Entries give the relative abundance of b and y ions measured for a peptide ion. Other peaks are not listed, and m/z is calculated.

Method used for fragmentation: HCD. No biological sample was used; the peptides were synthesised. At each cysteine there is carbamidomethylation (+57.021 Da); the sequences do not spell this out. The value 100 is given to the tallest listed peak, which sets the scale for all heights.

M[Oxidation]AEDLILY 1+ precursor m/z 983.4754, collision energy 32
219.08 32 b2+
295.17 4 y2+
348.12 31 b3+
463.15 100 b4+
576.23 76 b5+
689.32 23 b6+
802.40 3 b7+

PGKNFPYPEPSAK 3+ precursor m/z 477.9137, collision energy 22
147.11 2 y1+
272.65 2 b5++
283.18 1 b3+
314.67 27 y6++
321.17 7 b6++
402.23 17 y4+
402.71 70 b7++
444.73 7 y8++
451.23 1 b8++
515.75 7 b9++
518.26 1 y9++
531.28 3 y5+
544.29 7 b5+
607.80 1 b11++
628.33 100 y6+
639.33 1 y11++
643.31 2 b12++
667.84 9 y12++
791.39 7 y7+
804.40 9 b7+
888.45 3 y8+

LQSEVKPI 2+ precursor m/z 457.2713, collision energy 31
132.10 6 y1+
229.15 100 y2+
242.15 65 b2+
329.18 8 b3+
357.25 45 y3+
391.72 34 b7++
400.73 5 y7++
456.32 13 y4+
458.22 4 b4+
585.36 7 y5+
672.39 62 y6+
782.44 7 b7+
800.45 9 y7+

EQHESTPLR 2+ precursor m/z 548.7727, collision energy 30
175.12 18 y1+
258.11 8 b2+
385.26 17 y3+
395.17 14 b3+
420.22 100 y7++
484.25 4 y8++
486.30 9 y4+
524.21 6 b4+
573.34 50 y5+
611.24 3 b5+
702.38 53 y6+
839.44 39 y7+

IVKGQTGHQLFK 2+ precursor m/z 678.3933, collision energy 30
147.11 12 y1+
213.16 12 b2+
294.18 15 y2+
475.26 4 b9++
508.27 3 y9++
531.81 3 b10++
535.32 3 y4+
572.32 100 y10++
621.85 18 y11++
672.38 3 y5+
729.40 9 y6+
821.46 3 b8+
830.45 11 y7+
949.52 3 b9+
958.51 2 y8+
1015.53 59 y9+
1062.61 7 b10+
1143.63 30 y10+

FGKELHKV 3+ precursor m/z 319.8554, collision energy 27
118.09 5 y1+
192.12 5 y3++
205.10 4 b2+
246.18 27 y2+
248.67 7 y4++
333.19 2 b3+
377.23 10 y6++
383.24 35 y3+
405.75 100 y7++
420.74 5 b7++
462.23 10 b4+
496.32 14 y4+
575.32 2 b5+
625.37 43 y5+